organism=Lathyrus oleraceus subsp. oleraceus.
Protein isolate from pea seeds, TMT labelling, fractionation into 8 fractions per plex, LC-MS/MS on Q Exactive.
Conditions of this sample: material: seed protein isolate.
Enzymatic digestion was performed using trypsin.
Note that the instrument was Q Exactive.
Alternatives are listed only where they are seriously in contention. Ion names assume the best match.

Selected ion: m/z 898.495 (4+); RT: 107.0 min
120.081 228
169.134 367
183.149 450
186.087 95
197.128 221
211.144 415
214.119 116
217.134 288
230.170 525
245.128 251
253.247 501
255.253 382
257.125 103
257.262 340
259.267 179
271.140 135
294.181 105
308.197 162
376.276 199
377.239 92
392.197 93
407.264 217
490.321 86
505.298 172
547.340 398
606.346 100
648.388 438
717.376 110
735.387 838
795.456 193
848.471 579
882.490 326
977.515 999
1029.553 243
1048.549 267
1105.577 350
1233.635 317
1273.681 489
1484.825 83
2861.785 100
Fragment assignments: 376.276 y1 +K(tmt), 490.321 y2 +N, 547.340 y3 +G, 648.388 y4 +T, 795.456 y5 +F, 882.490 y6 +S, 1029.553 y7 +F, 1273.681 y9 +PF, 377.239 b1 +(tmt)-F, 505.298 b2 +Q, 606.346 b3 +T, 735.387 b4 +E, 848.471 b5 +I, 977.515 b6 +E, 1048.549 b7 +A, 1105.577 b8 +G, 1233.635 b9 +Q, 717.376 b4-H2O, 169.134 int VP-CO, 183.149 int PI-CO, 186.087 int GQ, 197.128 int VP, 211.144 int PI, 214.119 int VN, 217.134 int PF-CO, 245.128 int PF, 257.125 int AGQ, 271.140 int GVN, 294.181 int PVP, 308.197 int PIP, 392.197 int PFF, 407.264 int VPIP, 120.081 imm F, 230.170 intact tag
Call: (tmt)-FQTEIEAGQVGVNVPIPVPLPFFSFTGNK(tmt)
Chance of being right: 99%
PTMs: a TMT 6/10/11-plex tag on the N-terminus and a TMT 6/10/11-plex tag on K29
Calculated mass: 3589.9590 Da
Intensity explained: 86%
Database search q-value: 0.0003
Protein match: methylmalonate-semialdehyde dehydrogenase (CoA acylating) (KIW84_072668, A0A9D4VLW2)
Residues: 495-523
Species: Pisum sativum
Neutral mass: 3589.951 Da
Residues the ladder does not order: V10-L20, P21-F22